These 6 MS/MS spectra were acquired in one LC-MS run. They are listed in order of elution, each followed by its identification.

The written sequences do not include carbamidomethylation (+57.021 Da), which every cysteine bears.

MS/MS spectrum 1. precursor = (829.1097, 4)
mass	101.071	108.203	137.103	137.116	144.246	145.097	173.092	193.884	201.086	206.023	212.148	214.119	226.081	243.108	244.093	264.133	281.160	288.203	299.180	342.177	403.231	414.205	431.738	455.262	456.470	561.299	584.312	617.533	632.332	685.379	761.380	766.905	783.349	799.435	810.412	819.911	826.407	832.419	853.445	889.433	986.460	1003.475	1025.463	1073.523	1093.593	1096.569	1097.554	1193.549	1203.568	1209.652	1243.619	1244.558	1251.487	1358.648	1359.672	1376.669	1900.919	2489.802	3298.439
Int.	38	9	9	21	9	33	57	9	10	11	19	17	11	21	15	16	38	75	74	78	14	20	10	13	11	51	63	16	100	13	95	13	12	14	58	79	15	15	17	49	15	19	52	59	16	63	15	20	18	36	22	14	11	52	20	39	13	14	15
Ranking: {"TAMSTPHVAEPAENEQDEQDENGAEASADLR isolated at M+1": "90%"}
Monoisotopic mass: 3311.4120 Da
Precursor neutral mass: 3312.410 Da (M+1 peak)
Residues the ladder does not order: T1-A2, M3-E10, P11-A12, E13-E15, Q16-E21, S27-A28, L30-R31
Interpreted peaks:
mz,ion
101.07,imm(Q)
145.10,a2
173.09,b2
243.11,internal NGA
288.20,y2
403.23,y3
561.30,y5
632.33,y6
761.38,y7
783.35,b15^2
832.42,y8
889.43,y9
986.46,y10-NH3
1003.48,y10
1025.46,b10
1193.55,b12

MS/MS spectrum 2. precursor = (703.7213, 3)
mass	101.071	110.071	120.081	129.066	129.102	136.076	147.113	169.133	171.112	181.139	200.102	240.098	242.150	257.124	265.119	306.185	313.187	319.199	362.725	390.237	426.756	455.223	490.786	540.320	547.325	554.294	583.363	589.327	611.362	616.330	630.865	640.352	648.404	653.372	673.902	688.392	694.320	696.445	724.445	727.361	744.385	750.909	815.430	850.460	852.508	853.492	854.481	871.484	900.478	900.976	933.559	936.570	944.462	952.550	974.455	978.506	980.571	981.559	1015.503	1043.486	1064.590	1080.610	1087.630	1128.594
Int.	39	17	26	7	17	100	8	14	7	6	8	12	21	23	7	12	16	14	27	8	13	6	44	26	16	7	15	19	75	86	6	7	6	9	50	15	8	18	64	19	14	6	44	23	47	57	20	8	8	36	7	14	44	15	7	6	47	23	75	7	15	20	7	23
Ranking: {"RALQAAIQQLAEAQPEATAK isolated at M+1": "90%"}
Monoisotopic mass: 2107.1386 Da
Precursor neutral mass: 2108.142 Da (M+1 peak)
Residues the ladder does not order: R1-A5, P15-E16, T18-A19
Interpreted peaks:
mz,ion
101.07,imm(Q)
129.10,y1-H2O
147.11,y1
200.10,internal QA
242.15,internal LQ
257.12,internal QQ
306.19,b6^2
313.19,internal ALQ
319.20,y3
362.73,b7^2
390.24,y4
426.76,b8^2
490.79,b9^2
540.32,b5
547.33,b10^2
583.36,a6
611.36,b6
616.33,y6
724.45,b7
727.36,y7-NH3
744.39,y7
815.43,y8
852.51,b8
944.46,y9
980.57,b9
1015.50,y10
1128.59,y11

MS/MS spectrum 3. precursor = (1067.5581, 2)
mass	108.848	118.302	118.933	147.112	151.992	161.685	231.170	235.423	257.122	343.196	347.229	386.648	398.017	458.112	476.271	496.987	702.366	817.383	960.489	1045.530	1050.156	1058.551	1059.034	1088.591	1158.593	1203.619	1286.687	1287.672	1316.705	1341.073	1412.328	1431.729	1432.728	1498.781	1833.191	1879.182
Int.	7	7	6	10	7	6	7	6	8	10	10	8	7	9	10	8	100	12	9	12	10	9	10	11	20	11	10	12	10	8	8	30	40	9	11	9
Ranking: {"TLQQQTFKIDIDPEETVK isolated at M+1": "90%"}
Monoisotopic mass: 2132.1001 Da
Precursor neutral mass: 2133.102 Da (M+1 peak)
Residues the ladder does not order: T1-Q3, Q4-F7, P13-E14, T16-V17
Interpreted peaks:
mz,ion
147.11,y1
257.12,internal QQ
343.20,b3
347.23,y3
476.27,y4
702.37,y6
817.38,y7
1058.55,precursor-NH3^2
1088.59,b9
1158.59,y10
1203.62,b10
1286.69,y11
1316.71,b11
1431.73,b12
1432.73,b12+i

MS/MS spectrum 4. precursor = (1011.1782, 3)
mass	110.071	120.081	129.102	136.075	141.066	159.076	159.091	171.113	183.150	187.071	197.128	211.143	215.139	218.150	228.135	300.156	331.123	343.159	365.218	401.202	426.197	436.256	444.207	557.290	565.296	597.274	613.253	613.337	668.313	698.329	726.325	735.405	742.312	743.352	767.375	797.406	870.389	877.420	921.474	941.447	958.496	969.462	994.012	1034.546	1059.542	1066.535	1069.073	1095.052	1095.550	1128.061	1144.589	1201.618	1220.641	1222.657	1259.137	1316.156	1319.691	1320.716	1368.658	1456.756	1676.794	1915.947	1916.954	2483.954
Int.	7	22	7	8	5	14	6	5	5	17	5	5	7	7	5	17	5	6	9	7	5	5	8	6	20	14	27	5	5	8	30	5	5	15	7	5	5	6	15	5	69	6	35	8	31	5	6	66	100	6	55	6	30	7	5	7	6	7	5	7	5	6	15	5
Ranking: {"GELTDNLVAMAPAAGYHVWLWAVEAFAK isolated at M+1": "90%"}
Monoisotopic mass: 3029.5109 Da
Precursor neutral mass: 3030.513 Da (M+1 peak)
Residues the ladder does not order: G1-E2, D5-L7, P12-Y16, A22-V23, A27-K28
Interpreted peaks:
mz,ion
110.07,imm(H)
120.08,imm(F)
129.10,y1-H2O
136.08,imm(Y)
159.08,a2
159.09,imm(W)
171.11,internal VA
187.07,b2
197.13,internal LT-H2O
215.14,internal LT
218.15,y2
228.14,internal NL
300.16,b3
331.12,internal TDN
343.16,internal DNL
365.22,y3
401.20,b4
436.26,y4
444.21,internal LTDN
565.30,y5
597.27,internal PAAGYH
613.25,b6-NH3
726.33,b7-NH3
735.41,y7
743.35,b7
921.47,y8
958.50,y17^2
994.01,y18^2
1034.55,y9
1059.54,y19^2
1095.05,y20^2
1095.55,y20^2+i
1144.59,y21^2
1220.64,y10
1319.69,y11
1456.76,y12
1915.95,y17
1916.95,y17+i

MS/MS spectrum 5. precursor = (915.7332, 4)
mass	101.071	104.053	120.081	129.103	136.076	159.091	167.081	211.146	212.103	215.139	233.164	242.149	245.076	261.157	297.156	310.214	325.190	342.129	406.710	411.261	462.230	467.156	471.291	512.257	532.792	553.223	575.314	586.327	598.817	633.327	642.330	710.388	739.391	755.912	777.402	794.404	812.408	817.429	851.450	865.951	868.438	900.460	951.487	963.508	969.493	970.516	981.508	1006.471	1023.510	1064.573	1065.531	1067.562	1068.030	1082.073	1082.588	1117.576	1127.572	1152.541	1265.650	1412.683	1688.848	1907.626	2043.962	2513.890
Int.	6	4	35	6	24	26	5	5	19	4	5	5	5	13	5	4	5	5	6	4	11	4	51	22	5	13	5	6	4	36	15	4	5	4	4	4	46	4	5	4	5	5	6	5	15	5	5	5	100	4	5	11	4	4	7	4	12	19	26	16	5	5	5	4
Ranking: {"EDWKPVLTINSIIYGLQYLFLEPNPEDPLNK isolated at M+1": "90%"}
Monoisotopic mass: 3657.8971 Da
Precursor neutral mass: 3658.904 Da (M+1 peak)
Residues the ladder does not order: E1-D2, W3-T8, I12-Q17, P23-N24, P25-E26, P28-L29, N30-K31
Interpreted peaks:
mz,ion
101.07,imm(Q)
120.08,imm(F)
129.10,y1-H2O
136.08,imm(Y)
159.09,imm(W)
211.15,internal PL
212.10,internal PN
215.14,internal LT
242.15,internal LQ
245.08,b2
261.16,y2
310.21,internal PVL
342.13,internal PED
406.71,y7^2
411.26,internal PVLT
462.23,internal YGLQ
471.29,y4
512.26,y9^2
532.79,b9-H2O^2
553.22,internal PNPED
586.33,y5
598.82,b10^2
633.33,y11^2
642.33,b11^2
794.40,y7-H2O
812.41,y7
900.46,y15-NH3^2
951.49,b8-H2O
969.49,b8
1006.47,y9-NH3
1023.51,y9
1064.57,b9-H2O
1067.56,b18^2
1082.59,b9
1152.54,y10
1265.65,y11
1412.68,y12
1688.85,y14

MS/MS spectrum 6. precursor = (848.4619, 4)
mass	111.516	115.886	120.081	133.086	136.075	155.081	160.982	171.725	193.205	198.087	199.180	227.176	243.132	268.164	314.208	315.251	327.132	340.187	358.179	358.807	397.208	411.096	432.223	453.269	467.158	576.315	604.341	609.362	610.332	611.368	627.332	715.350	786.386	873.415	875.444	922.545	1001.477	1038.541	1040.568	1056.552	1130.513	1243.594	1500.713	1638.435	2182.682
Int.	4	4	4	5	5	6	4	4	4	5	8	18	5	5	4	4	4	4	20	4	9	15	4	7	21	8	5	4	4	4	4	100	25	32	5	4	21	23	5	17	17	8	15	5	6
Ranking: {"LLAEALESQTLLGPLELVGSLLEQSAPWQER": "90%"}
Monoisotopic mass: 3389.8082 Da
Precursor neutral mass: 3389.818 Da
Residues the ladder does not order: A3-L6, E7-T10, L11-L21, P27-W28, Q29-R31
Interpreted peaks:
mz,ion
155.08,internal GP
199.18,a2
227.18,b2
243.13,internal LE
268.16,internal LGP
314.21,internal SLL
340.19,internal PLE
358.18,y5^2
397.21,internal GPLE
432.22,y3
453.27,internal PLEL
609.36,internal PLELVG
611.37,b6
715.35,y5
786.39,y6
873.42,y7
1001.48,y8
1038.54,b10-H2O
1056.55,b10
1130.51,y9
1243.59,y10

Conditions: Sample species: Homo sapiens. The enzyme used for digestion was trypsin. Note that fragmentation was by HCD.